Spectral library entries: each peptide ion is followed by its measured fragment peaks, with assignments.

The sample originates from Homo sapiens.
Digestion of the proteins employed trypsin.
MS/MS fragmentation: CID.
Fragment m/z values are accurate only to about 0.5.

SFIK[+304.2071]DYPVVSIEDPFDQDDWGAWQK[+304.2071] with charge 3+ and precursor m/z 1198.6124
418.3	19	?
451.4	20	y1
517.4	33	?
518.5	13	?
579.4	13	y2
765.5	28	y3
766.6	12	y3 13C
836.5	16	y4
890.5	19	?
891.5	15	?
893.6	36	y5
894.6	16	y5 13C
895.6	18	b5
896.6	12	b5 13C
899.2	61	y12^2
900.1	12	?
907.5	98	?
908.5	100	?
909.6	39	?
956.9	11	y13^2
989.4	12	?
1021.3	12	y14^2
1058.7	34	b6
1059.7	13	b6 13C
1077.6	11	y15^2
1079.6	30	y6
1080.6	18	y6 13C
1094.2	15	?
1113.4	19	?
1117.7	21	?
1118.7	22	?
1121.0	12	y23^3 or y16^2
1121.6	12	?
1145.8	14	?
1154.7	11	?
1171.5	15	?
1254.8	13	b8
1255.7	11	b8 13C
1269.0	21	y19^2
1269.8	11	?
1302.7	20	?
1303.8	29	?
1304.7	15	?
1318.6	11	?
1342.4	15	b20-H2O^2
1350.5	20	y20^2
1351.7	24	?
1352.5	12	?
1353.8	41	b9
1355.0	20	?
1356.0	11	?
1356.8	11	?
1391.0	13	?
1416.4	14	?
1470.9	45	?
1471.8	69	?
1472.9	44	?
1489.9	13	?
1508.9	23	?
1553.9	14	b11
1572.7	17	b24^2
1796.9	18	y12
1798.1	36	b13
1799.2	25	b13 13C
Estimated probability: 99%